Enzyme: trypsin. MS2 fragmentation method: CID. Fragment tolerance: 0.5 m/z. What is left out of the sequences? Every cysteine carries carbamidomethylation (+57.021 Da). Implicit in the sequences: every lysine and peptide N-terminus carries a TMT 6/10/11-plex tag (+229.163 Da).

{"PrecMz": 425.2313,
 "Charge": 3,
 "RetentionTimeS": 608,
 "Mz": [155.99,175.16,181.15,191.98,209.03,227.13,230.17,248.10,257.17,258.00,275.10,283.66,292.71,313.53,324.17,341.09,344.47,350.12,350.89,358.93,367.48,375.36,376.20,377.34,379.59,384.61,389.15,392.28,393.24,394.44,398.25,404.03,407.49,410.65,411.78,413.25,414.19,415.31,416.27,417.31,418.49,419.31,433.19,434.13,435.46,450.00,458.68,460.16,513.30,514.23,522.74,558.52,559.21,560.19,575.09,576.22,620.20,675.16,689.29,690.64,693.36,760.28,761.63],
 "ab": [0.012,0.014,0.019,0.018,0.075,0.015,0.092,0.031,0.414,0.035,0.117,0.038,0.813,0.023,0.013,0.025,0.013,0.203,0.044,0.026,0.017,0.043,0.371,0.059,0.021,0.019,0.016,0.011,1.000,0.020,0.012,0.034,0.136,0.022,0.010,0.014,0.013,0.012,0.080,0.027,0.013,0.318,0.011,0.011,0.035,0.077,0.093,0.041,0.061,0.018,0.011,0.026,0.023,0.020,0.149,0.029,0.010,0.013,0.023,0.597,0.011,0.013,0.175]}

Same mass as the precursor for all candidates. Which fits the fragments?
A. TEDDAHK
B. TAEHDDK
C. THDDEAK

Option A, TEDDAHK. In terms of matched b and y ions, the counts are 11 for A, 3 for B and 6 for C.

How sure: almost certain, 98%
Fragment annotation: y2++ (257.17), y3++ (292.71), y4++ (350.12), y1 (376.20), y1 isotope (377.34), y5++ (407.49), p-H2O+++ (419.31), b2 (460.16), y2 (513.30), y2 isotope (514.23), b3 (575.09), b3 isotope (576.22)